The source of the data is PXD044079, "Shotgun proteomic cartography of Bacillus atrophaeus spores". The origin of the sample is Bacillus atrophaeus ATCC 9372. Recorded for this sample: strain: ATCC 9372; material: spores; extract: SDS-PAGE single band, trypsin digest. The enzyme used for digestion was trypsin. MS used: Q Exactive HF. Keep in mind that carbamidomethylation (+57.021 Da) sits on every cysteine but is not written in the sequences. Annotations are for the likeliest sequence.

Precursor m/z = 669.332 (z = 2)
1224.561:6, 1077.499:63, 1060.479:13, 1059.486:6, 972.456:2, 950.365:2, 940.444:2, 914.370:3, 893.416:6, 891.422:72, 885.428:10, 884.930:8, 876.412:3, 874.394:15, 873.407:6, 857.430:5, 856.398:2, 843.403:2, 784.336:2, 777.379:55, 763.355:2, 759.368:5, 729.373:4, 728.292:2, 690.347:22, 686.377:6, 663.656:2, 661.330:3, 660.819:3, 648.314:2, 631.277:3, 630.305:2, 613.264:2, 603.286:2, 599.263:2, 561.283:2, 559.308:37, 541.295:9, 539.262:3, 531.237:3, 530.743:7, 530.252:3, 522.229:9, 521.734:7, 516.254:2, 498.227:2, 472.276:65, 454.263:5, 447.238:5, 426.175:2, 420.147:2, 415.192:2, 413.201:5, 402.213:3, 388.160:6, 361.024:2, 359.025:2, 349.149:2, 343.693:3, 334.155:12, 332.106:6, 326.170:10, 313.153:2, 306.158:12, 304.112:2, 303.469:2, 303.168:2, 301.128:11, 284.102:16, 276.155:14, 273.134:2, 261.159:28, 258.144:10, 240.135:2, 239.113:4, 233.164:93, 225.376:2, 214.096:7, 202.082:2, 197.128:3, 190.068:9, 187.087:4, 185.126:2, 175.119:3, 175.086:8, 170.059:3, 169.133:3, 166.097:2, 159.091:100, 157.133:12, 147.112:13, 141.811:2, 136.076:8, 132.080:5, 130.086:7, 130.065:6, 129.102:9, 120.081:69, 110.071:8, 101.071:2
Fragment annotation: {"y1": 147.112, "y2": 276.155, "y4": 472.276, "y5": 559.308, "y6": 690.347, "y7": 777.379, "y8": 891.422, "y9": 1077.499, "y10": 1224.561, "b2": 261.159, "b3": 447.238, "b4": 561.283, "b5": 648.314, "y1-H2O": 129.102, "y1-NH3": 130.086, "y2-H2O": 258.144, "y4-H2O": 454.263, "y5-H2O": 541.295, "y7-H2O": 759.368, "y8-H2O": 873.407, "y8-NH3": 874.394, "y9-H2O": 1059.486, "y9-NH3": 1060.479, "y9-H2O²⁺": 530.252, "y9-NH3²⁺": 530.743, "b5-H2O": 630.305, "a2": 233.164, "prec-NH3²⁺": 660.819, "internal-PV-CO": 169.133, "internal-PV": 197.128, "internal-NS": 202.082, "internal-WN-CO": 273.134, "internal-WN": 301.128, "internal-FW-CO": 306.158, "internal-PVE": 326.170, "internal-FW": 334.155, "internal-WNS": 388.160, "internal-SPVE": 413.201, "immonium F": 120.081, "immonium W": 159.091}
First choice: LFWNSMSPVEK (99%)
Mods: none; Theoretical neutral mass: 1336.6486 Da; Backbone bonds with an ion: 9 of 10; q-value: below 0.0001; Protein: Catalase (BATR1942_17545, A0ABM5M350); Location: 459-469; Organism: Bacillus atrophaeus; Measured neutral mass: 1336.649 Da; Order taken from the database: P8-V9